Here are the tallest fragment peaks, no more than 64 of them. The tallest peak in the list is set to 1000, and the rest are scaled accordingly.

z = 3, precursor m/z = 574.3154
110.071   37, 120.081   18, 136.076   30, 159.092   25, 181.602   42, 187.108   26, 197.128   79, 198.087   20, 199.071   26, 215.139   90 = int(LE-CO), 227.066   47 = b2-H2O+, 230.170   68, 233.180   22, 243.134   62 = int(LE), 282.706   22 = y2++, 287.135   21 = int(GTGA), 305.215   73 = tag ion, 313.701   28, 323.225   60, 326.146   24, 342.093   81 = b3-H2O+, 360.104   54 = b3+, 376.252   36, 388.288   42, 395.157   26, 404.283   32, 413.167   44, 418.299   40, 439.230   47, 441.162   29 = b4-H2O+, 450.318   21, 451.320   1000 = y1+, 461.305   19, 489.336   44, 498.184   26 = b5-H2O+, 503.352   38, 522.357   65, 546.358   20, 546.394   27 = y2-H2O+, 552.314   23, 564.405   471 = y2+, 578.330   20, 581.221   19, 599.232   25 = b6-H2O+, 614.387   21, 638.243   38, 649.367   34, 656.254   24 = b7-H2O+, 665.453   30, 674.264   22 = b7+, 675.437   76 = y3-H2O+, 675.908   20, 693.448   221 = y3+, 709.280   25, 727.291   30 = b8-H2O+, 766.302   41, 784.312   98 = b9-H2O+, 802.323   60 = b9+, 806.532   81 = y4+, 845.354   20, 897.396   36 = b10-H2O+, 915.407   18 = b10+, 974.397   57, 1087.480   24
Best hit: EDDVGTGAGLLEIK[TMTpro]
How sure: very strong, 99%
Mods: a TMTpro tag on K14; Formula: C68[13C]7H126N16[15N]2O27; Monoisotopic mass: 1719.9215 Da; Error: +1.6 ppm; Intensity explained: 67%; Backbone bonds with an ion: 7 of 13; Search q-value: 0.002; Source protein: T-complex protein 1 subunit gamma (Cct3, P80318); Precursor neutral mass: 1719.924 Da; Stretches of unproven order: E1-D3, V4-G7, A8-G9

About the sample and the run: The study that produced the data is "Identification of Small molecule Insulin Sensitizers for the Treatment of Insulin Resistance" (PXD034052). Sample source (organism): Mus musculus. Recorded for this sample: multiplex: pooled TMTpro-16plex channels of mixed experimental conditions. The peptides result from digestion with trypsin. The spectra come from Orbitrap Eclipse, and fragmentation was by HCD.